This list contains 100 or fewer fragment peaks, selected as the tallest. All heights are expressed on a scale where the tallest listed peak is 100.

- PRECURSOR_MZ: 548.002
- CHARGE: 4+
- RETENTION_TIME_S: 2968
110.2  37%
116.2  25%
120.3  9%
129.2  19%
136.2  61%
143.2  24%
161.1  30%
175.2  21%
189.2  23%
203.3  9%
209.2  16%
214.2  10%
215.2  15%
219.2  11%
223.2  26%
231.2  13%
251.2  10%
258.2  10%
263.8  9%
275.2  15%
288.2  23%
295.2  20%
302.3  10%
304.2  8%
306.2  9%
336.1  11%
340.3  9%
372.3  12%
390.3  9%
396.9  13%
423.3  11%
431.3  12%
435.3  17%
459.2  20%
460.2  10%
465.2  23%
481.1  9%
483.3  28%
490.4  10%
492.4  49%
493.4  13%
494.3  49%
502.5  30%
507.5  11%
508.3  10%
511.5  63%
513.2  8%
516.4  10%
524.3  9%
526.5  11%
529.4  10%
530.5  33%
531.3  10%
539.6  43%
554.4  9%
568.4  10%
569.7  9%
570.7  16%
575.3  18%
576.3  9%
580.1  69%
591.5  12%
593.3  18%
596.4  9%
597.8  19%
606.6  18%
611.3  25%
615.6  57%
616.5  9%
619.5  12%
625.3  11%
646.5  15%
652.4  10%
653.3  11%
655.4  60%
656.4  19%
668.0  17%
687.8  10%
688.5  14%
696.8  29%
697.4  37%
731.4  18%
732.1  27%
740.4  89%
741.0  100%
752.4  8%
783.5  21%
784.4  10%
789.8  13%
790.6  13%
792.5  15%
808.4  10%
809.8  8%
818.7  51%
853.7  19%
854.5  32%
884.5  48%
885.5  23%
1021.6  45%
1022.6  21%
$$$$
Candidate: STM(ox)M(ox)AGVSYAHHTQYGFLR 0.99
PTMs: oxidation on M3 and oxidation on M4
Molecular formula: C95H141N27O29S2
Monoisotopic mass: 2187.9830 Da
Matched intensity: 50%
Precursor neutral mass: 2187.979 Da
Assigned peaks: 175.2 = y1 +R, 288.2 = y2 +L, 435.3 = y3 +F, 492.4 = y4 +G, 655.4 = y5 +Y, 783.5 = y6 +Q, 884.5 = y7 +T, 1021.6 = y8 +H, 511.5 = y8^2, 580.1 = y9^2 +H, 615.6 = y10^2 +A, 696.8 = y11^2 +Y, 740.4 = y12^2 +S, 494.3 = y12^3, 818.7 = y14^2 +GV, 189.2 = b2 +ST, 336.1 = b3 +M(ox), 483.3 = b4 +M(ox), 611.3 = b6 +AG, 516.4 = b10^2, 653.3 = b12^2 +HH, 593.3 = b6-H2O, 161.1 = a2, 465.2 = b4-H2O or y11^3, 110.2 = imm H, 120.3 = imm F, 136.2 = imm Y, 493.4 = y4 isotope, 656.4 = y5 isotope, 784.4 = y6 isotope, 885.5 = y7 isotope, 1022.6 = y8 isotope

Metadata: Sample details: organism: Salmonella enterica serovar Typhimurium; material: cells; medium: M9CA medium with glucose. Digestion enzyme: trypsin. MS/MS acquired on Orbitrap Fusion Lumos. The fragment scans are low resolution (about ±0.5 m/z).